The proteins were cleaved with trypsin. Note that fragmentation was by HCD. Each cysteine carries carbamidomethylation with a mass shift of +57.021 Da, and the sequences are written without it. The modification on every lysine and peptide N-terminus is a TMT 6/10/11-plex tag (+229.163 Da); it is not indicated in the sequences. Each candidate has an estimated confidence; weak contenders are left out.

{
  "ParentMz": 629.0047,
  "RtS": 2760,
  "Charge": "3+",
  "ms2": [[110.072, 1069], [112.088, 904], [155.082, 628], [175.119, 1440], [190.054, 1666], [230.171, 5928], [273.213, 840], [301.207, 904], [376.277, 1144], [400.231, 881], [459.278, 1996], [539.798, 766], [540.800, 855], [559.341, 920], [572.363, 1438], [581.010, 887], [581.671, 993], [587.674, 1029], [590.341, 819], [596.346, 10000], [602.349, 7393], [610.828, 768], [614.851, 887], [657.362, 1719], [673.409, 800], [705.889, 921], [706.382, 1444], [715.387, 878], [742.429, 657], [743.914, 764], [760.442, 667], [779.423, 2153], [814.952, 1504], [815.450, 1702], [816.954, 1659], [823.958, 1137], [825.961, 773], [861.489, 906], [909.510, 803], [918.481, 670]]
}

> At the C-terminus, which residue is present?
Lysine, i.e. K.

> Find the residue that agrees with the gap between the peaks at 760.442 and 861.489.
The residue matching the gap of 101.047 is threonine (T), residue mass 101.048.

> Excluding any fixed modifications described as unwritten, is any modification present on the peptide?
Yes, phosphorylation on S12.

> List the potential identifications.
AGTITSTPNRNS(+79.97)K (0.98)

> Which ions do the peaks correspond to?
596.346 = prec-H3PO4+++, 230.171 = tag ion, 459.278 = b3+, 706.382 = b12-H3PO4++, 572.363 = b4+, 376.277 = y1+, 559.341 = y3-H3PO4+, 861.489 = b7+, 112.088 = imm. R-NH3, 301.207 = b1+, 614.851 = b10++, 273.213 = a1+, 673.409 = b5+, 743.914 = y12-H3PO4++, 760.442 = b6+, 742.429 = b6-H2O+